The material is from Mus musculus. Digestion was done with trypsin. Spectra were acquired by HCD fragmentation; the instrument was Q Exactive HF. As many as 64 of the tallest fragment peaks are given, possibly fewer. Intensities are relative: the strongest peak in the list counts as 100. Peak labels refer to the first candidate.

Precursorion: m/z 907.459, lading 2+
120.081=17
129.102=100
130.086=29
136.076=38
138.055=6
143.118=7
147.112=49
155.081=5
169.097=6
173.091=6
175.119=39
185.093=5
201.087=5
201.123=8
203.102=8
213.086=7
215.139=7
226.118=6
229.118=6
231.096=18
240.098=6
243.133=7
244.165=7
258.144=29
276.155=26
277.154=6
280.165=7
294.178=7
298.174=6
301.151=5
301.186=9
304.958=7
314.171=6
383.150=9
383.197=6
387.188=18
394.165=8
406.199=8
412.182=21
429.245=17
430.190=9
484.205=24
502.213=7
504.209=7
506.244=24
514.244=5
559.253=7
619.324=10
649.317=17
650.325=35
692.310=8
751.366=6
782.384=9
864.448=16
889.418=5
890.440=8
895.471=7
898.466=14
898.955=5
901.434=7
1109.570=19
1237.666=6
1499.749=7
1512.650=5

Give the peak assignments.
immonium F 120.08, y1-H2O 129.10, y1-NH3 130.09, immonium Y 136.08, y1 147.11, int. TE-CO 203.10, int. TE-H2O 213.09, int. LT 215.14, int. TE 231.10, y2-H2O 258.14, y2 276.16, int. IY 277.15, int. GKD 301.15, y3-H2O 387.19, b4-H2O 412.18, b4 430.19, y4 506.24, b5-H2O 559.25, y5 619.32, y6 782.38, y7 895.47, prec-H2O++ 898.47, prec-NH3++ 898.96, b8-H2O 901.43, y9 1109.57, y10 1237.67, y12 1499.75

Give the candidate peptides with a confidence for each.
EGKDFKDVIYLTEEK [near certain]